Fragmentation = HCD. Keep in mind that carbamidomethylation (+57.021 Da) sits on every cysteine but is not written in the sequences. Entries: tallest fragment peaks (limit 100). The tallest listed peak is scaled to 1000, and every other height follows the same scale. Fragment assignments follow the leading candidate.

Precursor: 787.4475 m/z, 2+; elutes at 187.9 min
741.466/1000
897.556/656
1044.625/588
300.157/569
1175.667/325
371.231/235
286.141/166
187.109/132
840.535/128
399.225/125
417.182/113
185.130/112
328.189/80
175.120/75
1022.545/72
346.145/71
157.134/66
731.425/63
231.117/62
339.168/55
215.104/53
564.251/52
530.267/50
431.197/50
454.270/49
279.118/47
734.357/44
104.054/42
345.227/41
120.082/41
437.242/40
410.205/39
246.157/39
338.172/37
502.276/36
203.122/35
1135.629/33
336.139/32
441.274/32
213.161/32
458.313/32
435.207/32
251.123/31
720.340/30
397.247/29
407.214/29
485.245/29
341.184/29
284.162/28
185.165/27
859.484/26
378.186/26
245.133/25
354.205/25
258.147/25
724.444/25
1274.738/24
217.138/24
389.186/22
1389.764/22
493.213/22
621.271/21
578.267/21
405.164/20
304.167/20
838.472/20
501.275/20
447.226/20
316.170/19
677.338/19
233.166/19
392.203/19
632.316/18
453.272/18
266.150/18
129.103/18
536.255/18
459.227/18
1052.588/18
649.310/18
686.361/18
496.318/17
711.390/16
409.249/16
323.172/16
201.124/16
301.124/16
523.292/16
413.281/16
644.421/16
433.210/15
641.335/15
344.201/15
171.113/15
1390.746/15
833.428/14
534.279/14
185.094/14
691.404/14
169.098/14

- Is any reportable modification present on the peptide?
  No.

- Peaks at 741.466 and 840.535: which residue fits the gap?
  The residue matching the gap of 99.069 is valine (V), residue mass 99.068.

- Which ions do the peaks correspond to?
  741.466 → y7
897.556 → y9
1044.625 → y10
300.157 → b3
1175.667 → y11
371.231 → a4
286.141 → ADV internal
187.109 → SV internal
840.535 → y8
399.225 → b4
417.182 → ADVM internal
185.130 → b2
175.120 → y1
346.145 → DVM internal
157.134 → a2
231.117 → VM internal
215.104 → DV internal
530.267 → b5
279.118 → MF internal
734.357 → b7
104.054 → Imm-M
345.227 → y3
120.082 → Imm-F
246.157 → y2
502.276 → a5
203.122 → VM-CO internal
336.139 → MFG internal
213.161 → VI internal
458.313 → y4
435.207 → VMFG internal
251.123 → MF-CO internal
397.247 → PSVI internal
341.184 → GVPS internal
284.162 → VPS internal
185.165 → VI-CO internal
378.186 → VMF internal
724.444 → y7-NH3
1274.738 → y12
1389.764 → y13
493.213 → DVMF internal
304.167 → FGV internal
677.338 → b6
266.150 → VPS-H2O internal
496.318 → PSVIV internal
171.113 → VA internal
833.428 → b8
185.094 → PS internal
169.098 → SV-H2O internal

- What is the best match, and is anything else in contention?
  IADVMFGVPSVIVAR
Match confidence: very high, 99%

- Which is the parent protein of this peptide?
  Liver carboxylesterase 1 (CES1, P23141), residues 421 to 435.